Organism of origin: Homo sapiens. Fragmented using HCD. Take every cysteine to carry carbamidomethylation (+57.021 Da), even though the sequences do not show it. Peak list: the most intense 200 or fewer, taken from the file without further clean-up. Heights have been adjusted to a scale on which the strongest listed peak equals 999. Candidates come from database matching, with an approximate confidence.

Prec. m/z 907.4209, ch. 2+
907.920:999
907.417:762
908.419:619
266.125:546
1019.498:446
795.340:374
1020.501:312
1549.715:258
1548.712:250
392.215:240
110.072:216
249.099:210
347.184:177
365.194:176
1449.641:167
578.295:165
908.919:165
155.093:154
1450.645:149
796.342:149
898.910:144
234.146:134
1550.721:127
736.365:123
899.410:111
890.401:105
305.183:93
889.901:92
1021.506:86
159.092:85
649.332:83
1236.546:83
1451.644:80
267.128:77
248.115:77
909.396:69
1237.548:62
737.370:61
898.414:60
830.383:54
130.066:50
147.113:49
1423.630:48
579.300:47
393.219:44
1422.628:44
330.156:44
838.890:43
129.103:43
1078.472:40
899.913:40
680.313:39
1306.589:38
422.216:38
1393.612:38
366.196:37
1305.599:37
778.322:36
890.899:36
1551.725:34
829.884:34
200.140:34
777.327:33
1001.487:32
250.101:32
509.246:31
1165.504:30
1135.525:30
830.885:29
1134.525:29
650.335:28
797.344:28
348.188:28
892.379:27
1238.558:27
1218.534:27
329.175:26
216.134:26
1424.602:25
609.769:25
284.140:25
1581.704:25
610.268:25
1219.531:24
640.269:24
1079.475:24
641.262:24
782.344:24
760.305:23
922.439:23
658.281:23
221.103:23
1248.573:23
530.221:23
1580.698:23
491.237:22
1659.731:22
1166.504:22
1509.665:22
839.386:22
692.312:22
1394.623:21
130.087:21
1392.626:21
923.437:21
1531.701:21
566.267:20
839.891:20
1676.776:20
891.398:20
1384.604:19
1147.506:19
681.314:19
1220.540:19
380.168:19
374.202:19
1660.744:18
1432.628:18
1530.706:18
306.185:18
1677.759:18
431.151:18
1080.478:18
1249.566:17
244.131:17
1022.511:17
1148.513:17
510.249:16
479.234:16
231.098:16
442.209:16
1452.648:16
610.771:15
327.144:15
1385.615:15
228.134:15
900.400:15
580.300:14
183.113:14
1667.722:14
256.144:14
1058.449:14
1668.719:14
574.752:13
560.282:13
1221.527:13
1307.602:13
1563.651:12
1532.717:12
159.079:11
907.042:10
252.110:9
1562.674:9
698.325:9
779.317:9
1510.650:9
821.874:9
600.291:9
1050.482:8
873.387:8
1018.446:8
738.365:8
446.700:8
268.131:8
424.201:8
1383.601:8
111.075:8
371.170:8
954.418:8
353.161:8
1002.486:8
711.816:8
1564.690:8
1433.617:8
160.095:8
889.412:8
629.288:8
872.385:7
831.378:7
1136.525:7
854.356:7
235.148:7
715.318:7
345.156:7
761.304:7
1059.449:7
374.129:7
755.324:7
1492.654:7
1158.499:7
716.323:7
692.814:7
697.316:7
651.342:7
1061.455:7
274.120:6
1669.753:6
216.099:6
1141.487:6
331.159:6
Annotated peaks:
ion	m/z
y(1)+ +K	147.11
y(2)+ +S	234.15
y(3)+ +A	305.18
y(4)+ +S	392.22
y(5)+ +W	578.30
y(6)+ +A	649.33
y(7)+ +S	736.37
y(8)+ +W	922.44
y(9)+ +P	1019.50
y(10)+ +D	1134.53
y(11)+ +N	1248.57
y(12)+ +G	1305.60
y(13)+ +S	1392.63
y(14)+ +G	1449.64
y(15)+ +V	1548.71
y(16)+ +Q	1676.78
y(16)++	838.89
b(2)+ +HQ	266.13
b(3)+ +V	365.19
b(4)+ +G	422.22
b(5)+ +S	509.25
b(6)+ +G	566.27
b(7)+ +N	680.31
b(8)+ +D	795.34
b(9)++ +P	446.70
b(10)+ +W	1078.47
b(11)+ +S	1165.50
b(12)+ +A	1236.55
b(13)+ +W	1422.63
b(13)++	711.82
b(14)+ +S	1509.67
b(15)+ +A	1580.70
b(16)+ +S	1667.72
y(1)-H2O+	129.10
y(1)-NH3+	130.09
y(2)-H2O+	216.13
y(4)-H2O+	374.20
y(5)-H2O+	560.28
y(9)-H2O+	1001.49
y(14)-NH3+	1432.63
y(15)-H2O+	1530.71
y(16)-NH3+	1659.73
y(16)-H2O++	829.88
y(16)-NH3++	830.38
b(2)-H2O+	248.12
b(2)-NH3+	249.10
b(3)-H2O+	347.18
b(5)-H2O+	491.24
b(8)-H2O+	777.33
b(10)-NH3+	1061.46
b(12)-H2O+	1218.53
b(12)-H2O++	609.77
b(15)-H2O+	1562.67
b(15)-NH3++	782.34
a(10)+	1050.48
a(13)+	1394.62
p-H2O++	898.41
p-NH3++	898.91
p++	907.42
int. SA	159.08
int. QV-CO	200.14
int. QV	228.13
int. VGS	244.13
int. PW-CO	256.14
int. WS	274.12
int. PW	284.14
int. WSA-H2O	327.14
int. WSA	345.16
int. PWS-H2O	353.16
int. PWS	371.17
int. SGND	374.13
int. PWSA	442.21
int. PWSAWS	715.32
imm H	110.07
imm W	159.09
imm H isotope	111.08
imm W isotope	160.10
y(2)+ isotope	235.15
b(2)-NH3+ isotope	250.10
b(2)+ isotope	267.13
b(2)+ 2nd isotope	268.13
y(3)+ isotope	306.19
b(3)-H2O+ isotope	348.19
b(3)+ isotope	366.20
y(4)+ isotope	393.22
b(5)+ isotope	510.25
y(5)+ isotope	579.30
y(5)+ 2nd isotope	580.30
b(12)-H2O++ isotope	610.27
b(12)-H2O++ 2nd isotope	610.77
y(6)+ isotope	650.34
y(6)+ 2nd isotope	651.34
b(7)+ isotope	681.31
int. PWSAWS isotope	716.32
y(7)+ isotope	737.37
b(8)+ isotope	796.34
b(8)+ 2nd isotope	797.34
y(16)-NH3++ isotope	830.89
y(16)++ isotope	839.39
y(16)++ 2nd isotope	839.89
p-NH3++ isotope	899.41
p-NH3++ 2nd isotope	899.91
p++ isotope	907.92
p++ 2nd isotope	908.42
p++ 3rd isotope	908.92
y(8)+ isotope	923.44
y(9)-H2O+ isotope	1002.49
y(9)+ isotope	1020.50
y(9)+ 2nd isotope	1021.51
y(9)+ 3rd isotope	1022.51
b(10)+ isotope	1079.48
b(10)+ 2nd isotope	1080.48
y(10)+ isotope	1135.53
y(10)+ 2nd isotope	1136.53
b(11)+ isotope	1166.50
b(12)-H2O+ isotope	1219.53
b(12)-H2O+ 2nd isotope	1220.54
b(12)+ isotope	1237.55
b(12)+ 2nd isotope	1238.56
y(11)+ isotope	1249.57
b(13)+ isotope	1423.63
y(14)+ isotope	1450.65
y(14)+ 2nd isotope	1451.64
y(14)+ 3rd isotope	1452.65
y(15)-H2O+ isotope	1531.70
y(15)-H2O+ 2nd isotope	1532.72
y(15)+ isotope	1549.72
y(15)+ 2nd isotope	1550.72
y(15)+ 3rd isotope	1551.73
b(15)+ isotope	1581.70
y(16)-NH3+ isotope	1660.74
b(16)+ isotope	1668.72
Likeliest peptide: HQVGSGNDPWSAWSASK
Est. probability: 0.99
Other possibilities: -
Molecular formula: C79H112N24O26
Bonds covered: 16 of 16
Precursor neutral mass: 1812.827 Da